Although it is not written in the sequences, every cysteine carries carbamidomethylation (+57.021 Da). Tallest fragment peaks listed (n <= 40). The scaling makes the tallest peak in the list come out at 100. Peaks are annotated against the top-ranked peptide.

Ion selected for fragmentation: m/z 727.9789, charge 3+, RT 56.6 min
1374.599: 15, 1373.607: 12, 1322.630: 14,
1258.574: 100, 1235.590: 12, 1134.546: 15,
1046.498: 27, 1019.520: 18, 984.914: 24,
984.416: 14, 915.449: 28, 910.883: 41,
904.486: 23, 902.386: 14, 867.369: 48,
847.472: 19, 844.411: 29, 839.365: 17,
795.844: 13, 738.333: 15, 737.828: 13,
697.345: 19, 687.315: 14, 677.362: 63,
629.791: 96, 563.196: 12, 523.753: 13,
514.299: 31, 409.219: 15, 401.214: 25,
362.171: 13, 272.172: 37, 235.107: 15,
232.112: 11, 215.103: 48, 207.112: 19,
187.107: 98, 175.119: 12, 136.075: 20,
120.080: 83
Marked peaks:
1258.574,y10
187.107,a2
629.791,y10^2
120.080,F immonium
215.103,b2
867.369,y15^2
910.883,y16^2
844.411,y6
915.449,y7
1046.498,y8
984.914,y17^2+i
697.345,y5
207.112,internal-FS-28
235.107,internal-FS
738.333,y12^2+i
409.219,y3
1374.599,y11+i
984.416,y17^2
737.828,y12^2
523.753,y8^2
362.171,b3
1373.607,y11
175.119,y1
Likeliest peptide: DVFSGSDTDPDMAFCKSFR [99%]
Error: +0.3 ppm
Intensity explained: 69%
Bond coverage: 12 of 18
Protein: Multifunctional procollagen lysine hydroxylase and glycosyltransferase LH3 (PLOD3, O60568)
Location: 480-498
Species: Homo sapiens
Measured neutral mass: 2180.915 Da
Order not fixed by the main ion series: D1-V2, G5-D7, P10-D11, C15-K16, S17-F18

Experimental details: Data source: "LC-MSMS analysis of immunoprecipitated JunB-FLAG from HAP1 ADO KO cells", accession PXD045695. The sample was obtained from Homo sapiens. Experimental condition: strain: HAP1; material: cells; genotype: ADO knockout, transfected with JUNB-FLAG plasmid; health: chronic myelogenous leukemia derived cell line; treatment: non-targeting control siRNA; dose: 25 nM siRNA; medium: IMDM; extract: JUNB-FLAG immunoprecipitation (Flag-Trap), Arg-C digest. Instrument = Orbitrap Eclipse; fragmentation = HCD.